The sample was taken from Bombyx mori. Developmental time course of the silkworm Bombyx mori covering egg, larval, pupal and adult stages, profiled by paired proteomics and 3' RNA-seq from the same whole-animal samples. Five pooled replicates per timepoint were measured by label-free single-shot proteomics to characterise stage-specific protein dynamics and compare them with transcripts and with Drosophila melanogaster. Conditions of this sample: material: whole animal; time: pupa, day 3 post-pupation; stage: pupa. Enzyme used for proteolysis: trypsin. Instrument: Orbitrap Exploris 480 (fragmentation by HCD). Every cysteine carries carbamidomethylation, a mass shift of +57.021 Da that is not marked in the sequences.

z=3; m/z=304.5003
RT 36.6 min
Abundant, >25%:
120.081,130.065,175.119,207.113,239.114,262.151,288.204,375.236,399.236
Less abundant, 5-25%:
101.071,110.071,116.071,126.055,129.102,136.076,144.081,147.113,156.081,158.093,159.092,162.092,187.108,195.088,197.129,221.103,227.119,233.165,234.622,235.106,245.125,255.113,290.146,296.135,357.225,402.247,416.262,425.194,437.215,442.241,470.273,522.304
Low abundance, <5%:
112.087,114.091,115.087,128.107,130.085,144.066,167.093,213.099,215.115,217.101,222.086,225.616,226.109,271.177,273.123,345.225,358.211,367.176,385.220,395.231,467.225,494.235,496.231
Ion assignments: 175.12 (y1 +R), 288.20 (y2 +I), 416.26 (y3 +Q), 239.11 (b2 +TH), 425.19 (b3 +W), 213.10 (b3++), 496.23 (b4 +A), 158.09 (y1-NH3), 271.18 (y2-NH3), 399.24 (y3-NH3), 470.27 (y4-NH3), 221.10 (b2-H2O), 101.07 (imm. Q), 110.07 (imm. H), 112.09 (imm. R-NH3), 159.09 (imm. W)
Call: THWAQIR
Confidence in the match: confident
Theoretical neutral mass: 910.4773 Da; Precursor mass error: +1.9 ppm; Explained intensity: 31%; Protein match: carnitine O-palmitoyltransferase (101737109, A0A8R2AIX3); Organism: Bombyx mori; Residues the ladder does not order: T1-H2